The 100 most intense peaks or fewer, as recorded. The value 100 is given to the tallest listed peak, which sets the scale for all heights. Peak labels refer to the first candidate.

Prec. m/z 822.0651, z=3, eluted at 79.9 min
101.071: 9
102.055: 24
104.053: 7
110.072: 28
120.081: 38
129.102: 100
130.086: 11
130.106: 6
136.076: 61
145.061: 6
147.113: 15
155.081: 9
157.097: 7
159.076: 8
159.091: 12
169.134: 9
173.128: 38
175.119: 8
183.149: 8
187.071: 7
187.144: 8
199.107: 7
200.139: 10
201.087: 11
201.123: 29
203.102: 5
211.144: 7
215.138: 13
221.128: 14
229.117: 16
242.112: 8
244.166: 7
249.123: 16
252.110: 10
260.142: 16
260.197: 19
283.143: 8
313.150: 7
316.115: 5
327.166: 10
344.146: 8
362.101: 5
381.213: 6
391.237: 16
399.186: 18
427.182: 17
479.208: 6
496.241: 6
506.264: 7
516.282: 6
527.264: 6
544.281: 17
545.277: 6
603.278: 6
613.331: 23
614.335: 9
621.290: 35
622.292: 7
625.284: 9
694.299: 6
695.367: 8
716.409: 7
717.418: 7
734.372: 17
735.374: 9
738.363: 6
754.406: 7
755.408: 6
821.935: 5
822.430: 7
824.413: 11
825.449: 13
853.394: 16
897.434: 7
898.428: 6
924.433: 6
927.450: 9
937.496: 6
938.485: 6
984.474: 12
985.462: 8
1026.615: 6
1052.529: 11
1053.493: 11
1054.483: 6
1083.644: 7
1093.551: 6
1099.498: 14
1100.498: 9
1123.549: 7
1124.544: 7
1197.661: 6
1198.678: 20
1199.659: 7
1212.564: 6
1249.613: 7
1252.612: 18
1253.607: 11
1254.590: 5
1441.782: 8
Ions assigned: 260.197 y2 +KI, 391.237 y3 +M, 506.264 y4 +D, 621.290 y5 +N[+0.9840], 734.372 y6 +I, 897.434 y7 +Y, 984.474 y8 +S, 1099.498 y9 +D, 1212.564 y10 +L, 985.462 y17++, 200.139 b2 +KA, 695.367 b7, 824.413 b8 +E, 937.496 b9 +L, 1052.529 b10 +D, 1123.549 b11 +A, 1252.612 b12 +E, 603.278 y5-H2O, 316.115 int. DAE, 344.146 int. IN[+0.9840]D, 362.101 int. N[+0.9840]DM, 399.186 int. PTAE, 496.241 int. PPTAE, 625.284 int. PPTAEE, 102.055 imm(E), 104.053 imm(M), 136.076 imm(Y), 622.292 y5 iso1, 735.374 y6 iso1, 1100.498 y9 iso1, 1124.544 b11 iso1, 1253.607 b12 iso1
ID: KAPPTAEELDAELDSYIN[+0.9840]DMKI, probability 99%
Error: +0.3 ppm
Intensity explained: 34%
Backbone bonds with an ion: 16 of 21
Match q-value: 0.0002
Source protein: LD24793p (Ref1, Q9V3E7)
Protein positions: 245-266
Organism: Drosophila melanogaster
Observed mass: 2463.173 Da
Residues whose order the peaks leave open: K1-A2, P3-T5, A6-E7, K21-I22

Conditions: In terms of species, the sample is from Drosophila melanogaster. Peptides were produced with trypsin as the protease. For these measurements the instrument was Q Exactive and fragmentation was done by HCD.